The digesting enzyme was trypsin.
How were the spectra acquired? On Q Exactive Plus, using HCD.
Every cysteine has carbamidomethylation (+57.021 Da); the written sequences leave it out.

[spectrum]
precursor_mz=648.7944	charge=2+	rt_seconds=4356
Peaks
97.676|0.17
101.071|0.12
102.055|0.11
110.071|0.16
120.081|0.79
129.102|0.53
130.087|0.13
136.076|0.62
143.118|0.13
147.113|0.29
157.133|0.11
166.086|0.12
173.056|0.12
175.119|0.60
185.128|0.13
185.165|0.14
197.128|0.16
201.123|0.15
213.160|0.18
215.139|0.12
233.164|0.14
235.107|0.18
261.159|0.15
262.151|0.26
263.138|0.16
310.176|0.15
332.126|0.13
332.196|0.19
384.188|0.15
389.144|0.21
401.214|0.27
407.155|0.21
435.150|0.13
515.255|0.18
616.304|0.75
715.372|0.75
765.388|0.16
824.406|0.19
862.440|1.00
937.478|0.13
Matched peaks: {"y1": 175.119, "y3": 401.214, "y4": 515.255, "y5": 616.304, "y6": 715.372, "y7": 862.440, "b2": 173.056, "b4": 435.150, "y3-17": 384.188, "a4": 407.155, "int. VT": 201.123, "E immonium": 102.055, "F immonium": 120.081}
Peptide: GDDFFVTNPER - 0.99
Mods: none
Precursor mass error: -3.1 ppm
Observed mass: 1295.574 Da
Peptide ends: one end was not made by the enzyme
Residues the ladder does not order: G1-D2, D3-F4, P9-E10